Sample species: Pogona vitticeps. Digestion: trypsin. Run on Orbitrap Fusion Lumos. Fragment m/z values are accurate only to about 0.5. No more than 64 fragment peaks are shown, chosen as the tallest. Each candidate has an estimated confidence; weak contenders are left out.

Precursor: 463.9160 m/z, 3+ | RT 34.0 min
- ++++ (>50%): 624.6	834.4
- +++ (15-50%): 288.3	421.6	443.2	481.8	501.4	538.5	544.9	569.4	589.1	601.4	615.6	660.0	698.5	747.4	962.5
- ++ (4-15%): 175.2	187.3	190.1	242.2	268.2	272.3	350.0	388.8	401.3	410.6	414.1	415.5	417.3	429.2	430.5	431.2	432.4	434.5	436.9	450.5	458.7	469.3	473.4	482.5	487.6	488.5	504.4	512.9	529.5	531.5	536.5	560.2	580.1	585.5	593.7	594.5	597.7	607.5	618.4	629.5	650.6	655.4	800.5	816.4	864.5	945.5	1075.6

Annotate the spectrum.
y1 +R at 175.2, y2 +I at 288.3, y3 +E at 417.3, y4 +S at 504.4, y5 +N at 618.4, y6 +E at 747.4, y7 +S at 834.4, y8 +K at 962.5, y8++ at 481.8, y9 +L at 1075.6, y9++ at 538.5, y10++ +T at 589.1, y11++ +A at 624.6, y12++ +A at 660.0, b9++ at 443.2, b10++ +S at 487.6, y9-H2O++ at 529.5, y11-H2O++ at 615.6

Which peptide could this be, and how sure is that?
1. AAATLKSENSEIR: confident, 99%

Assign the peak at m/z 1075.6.
The annotation at m/z 1075.6 is y9, which stands for the last 9 residues (LKSENSEIR), charge 1+.

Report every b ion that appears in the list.
b9 and b10.

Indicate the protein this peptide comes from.
Protein disulfide-isomerase (P4HB, A0A6J0VCC3), residues 73 to 85.

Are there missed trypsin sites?
Total missed: 1 (after K6).